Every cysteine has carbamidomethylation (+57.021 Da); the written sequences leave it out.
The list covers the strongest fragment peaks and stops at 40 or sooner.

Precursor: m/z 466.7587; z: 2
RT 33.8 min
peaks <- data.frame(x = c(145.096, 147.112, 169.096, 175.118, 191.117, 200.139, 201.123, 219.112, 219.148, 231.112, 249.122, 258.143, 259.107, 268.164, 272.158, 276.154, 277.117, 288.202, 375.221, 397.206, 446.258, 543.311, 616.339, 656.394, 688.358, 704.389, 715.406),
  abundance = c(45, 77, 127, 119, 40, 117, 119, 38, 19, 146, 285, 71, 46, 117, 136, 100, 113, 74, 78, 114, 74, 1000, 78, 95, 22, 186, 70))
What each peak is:
mz,ion
147.112,y1
276.154,y2
375.221,y3
446.258,y4
543.311,y5
272.158,y5^2
656.394,y6
277.117,b2
258.143,y2-H2O
259.107,b2-H2O
249.122,a2
169.096,int(PA)
268.164,int(PAV)
397.206,int(PAVE)
Candidate peptides:
- EFIPAVEK, 85%
- something unlisted, 15%
Monoisotopic mass: 931.5015 Da; Error: +1.5 ppm; Intensity explained: 69%; Bonds covered: 6 of 7; Stretches of unproven order: E1-F2

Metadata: Proteins were cut into peptides with trypsin. Run on Q Exactive HF.